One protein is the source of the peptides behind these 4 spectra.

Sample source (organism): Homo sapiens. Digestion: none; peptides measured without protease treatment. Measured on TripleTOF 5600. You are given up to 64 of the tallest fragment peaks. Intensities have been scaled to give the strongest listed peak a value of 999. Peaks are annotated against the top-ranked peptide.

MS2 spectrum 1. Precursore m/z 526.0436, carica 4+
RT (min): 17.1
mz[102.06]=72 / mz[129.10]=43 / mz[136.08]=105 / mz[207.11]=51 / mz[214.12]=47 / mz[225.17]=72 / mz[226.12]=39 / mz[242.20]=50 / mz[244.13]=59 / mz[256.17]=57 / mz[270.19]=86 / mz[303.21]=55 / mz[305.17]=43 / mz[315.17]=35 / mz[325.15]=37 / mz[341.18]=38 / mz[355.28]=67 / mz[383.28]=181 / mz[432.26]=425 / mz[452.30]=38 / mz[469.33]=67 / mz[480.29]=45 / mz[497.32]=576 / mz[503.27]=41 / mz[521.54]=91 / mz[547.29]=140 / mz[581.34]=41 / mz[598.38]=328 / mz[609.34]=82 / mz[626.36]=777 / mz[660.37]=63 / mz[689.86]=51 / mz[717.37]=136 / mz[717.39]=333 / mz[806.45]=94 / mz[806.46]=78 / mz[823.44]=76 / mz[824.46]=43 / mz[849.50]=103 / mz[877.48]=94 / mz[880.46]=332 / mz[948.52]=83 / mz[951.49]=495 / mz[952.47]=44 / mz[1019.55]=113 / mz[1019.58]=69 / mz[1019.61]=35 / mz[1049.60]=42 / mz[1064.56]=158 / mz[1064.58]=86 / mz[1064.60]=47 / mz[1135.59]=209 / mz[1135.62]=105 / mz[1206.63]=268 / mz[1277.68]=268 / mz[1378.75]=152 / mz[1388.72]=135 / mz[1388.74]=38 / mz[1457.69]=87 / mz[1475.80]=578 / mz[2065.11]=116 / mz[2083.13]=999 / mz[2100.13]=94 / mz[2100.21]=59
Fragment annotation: 432.26 is y3 +KRE, 547.29 is y4 +D, 660.37 is y5 +L, 717.39 is y6 +G, 880.46 is y7 +Y, 951.49 is y8 +A, 1064.58 is y9 +I, 1135.62 is y10 +A, 1277.68 is y12 +AA, 1378.75 is y13 +T, 689.86 is y13++, 1475.80 is y14 +P, 270.19 is b2 +RI, 383.28 is b3 +I, 497.32 is b4 +N, 626.36 is b5 +E, 824.46 is b7 +PT, 480.29 is b4-NH3, 609.34 is b5-NH3, 305.17 is b5-NH3++, 806.45 is b7-H2O, 877.48 is b8-H2O, 948.52 is b9-H2O, 1019.58 is b10-H2O, 242.20 is a2, 355.28 is a3, 469.33 is a4, 598.38 is a5, 521.54 is precursor-H2O++++, 214.12 is internal AAA, 244.13 is internal DK, 256.17 is internal AAI, 315.17 is internal TAAA, 341.18 is internal PTAA, 102.06 is imm E, 136.08 is imm Y
Peptide candidates: {"RIINEPTAAAIAYGLDKRE": "99%"}

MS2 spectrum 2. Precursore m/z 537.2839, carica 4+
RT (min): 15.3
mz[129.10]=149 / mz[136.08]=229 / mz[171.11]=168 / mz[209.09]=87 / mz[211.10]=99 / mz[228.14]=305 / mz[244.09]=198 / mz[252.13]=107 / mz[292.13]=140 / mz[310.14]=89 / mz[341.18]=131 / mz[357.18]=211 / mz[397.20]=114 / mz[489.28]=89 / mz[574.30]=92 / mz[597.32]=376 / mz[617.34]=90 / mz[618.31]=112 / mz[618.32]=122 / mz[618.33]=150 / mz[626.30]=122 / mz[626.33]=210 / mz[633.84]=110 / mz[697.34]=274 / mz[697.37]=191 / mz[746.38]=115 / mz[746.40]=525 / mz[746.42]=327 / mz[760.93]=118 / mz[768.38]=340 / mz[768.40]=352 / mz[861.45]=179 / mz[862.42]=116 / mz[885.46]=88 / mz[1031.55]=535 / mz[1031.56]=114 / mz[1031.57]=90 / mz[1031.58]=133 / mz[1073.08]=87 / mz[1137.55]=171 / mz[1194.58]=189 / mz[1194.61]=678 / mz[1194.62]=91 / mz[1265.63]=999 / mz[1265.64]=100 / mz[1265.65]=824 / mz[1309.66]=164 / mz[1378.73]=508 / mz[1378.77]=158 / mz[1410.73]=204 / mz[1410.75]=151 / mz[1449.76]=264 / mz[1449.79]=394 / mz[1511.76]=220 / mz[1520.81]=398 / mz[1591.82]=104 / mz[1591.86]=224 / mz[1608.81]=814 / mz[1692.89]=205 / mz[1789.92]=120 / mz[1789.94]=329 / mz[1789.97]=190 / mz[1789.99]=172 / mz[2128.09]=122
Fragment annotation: 618.32 is y5, 746.42 is y6 +K, 861.45 is y7 +D, 1031.55 is y9 +GL, 1194.61 is y10 +Y, 1265.65 is y11 +A, 1378.73 is y12 +I, 1449.76 is y13 +A, 1520.81 is y14 +A, 1591.86 is y15 +A, 1692.89 is y16 +T, 1789.94 is y17 +P, 597.32 is y17+++, 228.14 is b2 +IN, 357.18 is b3 +E, 626.30 is b6 +PTA, 697.34 is b7 +A, 768.40 is b8 +A, 211.10 is b2-NH3, 1511.76 is b15-NH3, 171.11 is internal GL, 244.09 is internal NE, 292.13 is internal AYG, 341.18 is internal PTAA, 136.08 is imm Y
Peptide candidates: {"INEPTAAAIAYGLDKREGEK": "99%"}

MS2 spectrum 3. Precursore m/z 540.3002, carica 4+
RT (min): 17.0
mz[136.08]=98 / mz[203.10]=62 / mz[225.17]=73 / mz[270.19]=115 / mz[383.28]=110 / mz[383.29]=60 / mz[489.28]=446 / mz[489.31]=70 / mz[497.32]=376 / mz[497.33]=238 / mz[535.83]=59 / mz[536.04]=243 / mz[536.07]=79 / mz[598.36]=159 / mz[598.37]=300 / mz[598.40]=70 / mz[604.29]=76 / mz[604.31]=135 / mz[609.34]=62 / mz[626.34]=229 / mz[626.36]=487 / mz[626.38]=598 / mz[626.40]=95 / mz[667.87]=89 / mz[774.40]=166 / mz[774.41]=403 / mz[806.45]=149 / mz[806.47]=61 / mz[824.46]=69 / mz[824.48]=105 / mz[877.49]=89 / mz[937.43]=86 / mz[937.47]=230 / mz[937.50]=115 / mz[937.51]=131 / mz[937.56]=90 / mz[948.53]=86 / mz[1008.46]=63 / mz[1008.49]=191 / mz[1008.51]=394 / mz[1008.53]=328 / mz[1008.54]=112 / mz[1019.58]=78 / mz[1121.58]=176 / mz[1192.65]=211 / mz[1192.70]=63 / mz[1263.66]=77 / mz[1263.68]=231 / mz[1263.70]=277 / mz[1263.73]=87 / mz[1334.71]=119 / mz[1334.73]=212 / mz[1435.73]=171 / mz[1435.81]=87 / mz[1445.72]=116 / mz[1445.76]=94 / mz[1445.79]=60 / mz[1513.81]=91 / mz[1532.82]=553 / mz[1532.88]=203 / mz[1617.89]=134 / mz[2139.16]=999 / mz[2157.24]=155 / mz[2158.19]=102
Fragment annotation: 489.28 is y4, 604.31 is y5 +D, 774.41 is y7 +GL, 937.47 is y8 +Y, 1008.51 is y9 +A, 1121.58 is y10 +I, 1192.65 is y11 +A, 1263.66 is y12 +A, 1334.71 is y13 +A, 1435.73 is y14 +T, 1532.82 is y15 +P, 270.19 is b2 +RI, 383.28 is b3 +I, 497.32 is b4 +N, 626.36 is b5 +E, 824.46 is b7 +PT, 609.34 is b5-NH3, 806.45 is b7-H2O, 877.49 is b8-H2O, 948.53 is b9-H2O, 1019.58 is b10-H2O, 536.04 is precursor-NH3++++, 136.08 is imm Y
Peptide candidates: {"RIINEPTAAAIAYGLDKREG": "99%"}

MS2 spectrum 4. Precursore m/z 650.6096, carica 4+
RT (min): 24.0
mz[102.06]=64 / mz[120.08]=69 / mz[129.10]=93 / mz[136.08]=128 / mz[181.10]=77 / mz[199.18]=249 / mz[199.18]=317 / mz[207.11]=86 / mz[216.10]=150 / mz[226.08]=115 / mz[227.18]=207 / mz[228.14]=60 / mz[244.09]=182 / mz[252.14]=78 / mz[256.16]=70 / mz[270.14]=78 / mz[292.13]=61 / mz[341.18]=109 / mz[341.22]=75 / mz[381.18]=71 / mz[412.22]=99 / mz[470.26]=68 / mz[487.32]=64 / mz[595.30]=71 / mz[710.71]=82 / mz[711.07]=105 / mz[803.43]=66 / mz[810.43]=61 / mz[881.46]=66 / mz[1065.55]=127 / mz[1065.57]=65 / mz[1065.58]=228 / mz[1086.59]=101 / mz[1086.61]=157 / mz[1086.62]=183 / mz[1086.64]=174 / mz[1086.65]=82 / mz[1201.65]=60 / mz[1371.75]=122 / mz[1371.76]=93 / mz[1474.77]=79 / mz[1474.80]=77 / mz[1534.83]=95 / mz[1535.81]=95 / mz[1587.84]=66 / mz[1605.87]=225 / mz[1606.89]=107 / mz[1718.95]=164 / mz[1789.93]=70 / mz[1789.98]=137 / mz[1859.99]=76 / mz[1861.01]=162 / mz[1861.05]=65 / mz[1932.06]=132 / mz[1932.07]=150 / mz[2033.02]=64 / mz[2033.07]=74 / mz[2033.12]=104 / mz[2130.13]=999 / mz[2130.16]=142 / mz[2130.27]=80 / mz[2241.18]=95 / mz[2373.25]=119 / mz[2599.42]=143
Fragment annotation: 487.32 is y4, 1086.62 is y9, 1201.65 is y10 +D, 1371.76 is y12 +GL, 1534.83 is y13 +Y, 1605.87 is y14 +A, 803.43 is y14++, 1718.95 is y15 +I, 1789.98 is y16 +A, 1861.01 is y17 +A, 1932.06 is y18 +A, 2033.12 is y19 +T, 2130.16 is y20 +P, 710.71 is y20+++, 2373.25 is y22 +NE, 227.18 is b2 +II, 341.22 is b3 +N, 470.26 is b4 +E, 810.43 is b8, 881.46 is b9 +A, 1065.58 is b11 +IA, 2241.18 is b21, 1587.84 is y14-H2O, 199.18 is a2, 2599.42 is precursor, 270.14 is internal PTA, 292.13 is internal AYG, 341.18 is internal PTAA, 412.22 is internal PTAAA, 136.08 is imm Y
Peptide candidates: {"IINEPTAAAIAYGLDKREGEKNIL": "99%"}

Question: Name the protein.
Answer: Endoplasmic reticulum chaperone BiP (HSPA5, P11021).

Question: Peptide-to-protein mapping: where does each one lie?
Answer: RIINEPTAAAIAYGLDKRE (197-215), RIINEPTAAAIAYGLDKREG (197-216), IINEPTAAAIAYGLDKREGEKNIL (198-221), INEPTAAAIAYGLDKREGEK (199-218).

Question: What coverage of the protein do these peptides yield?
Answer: 25 of 654 residues, which is 4%.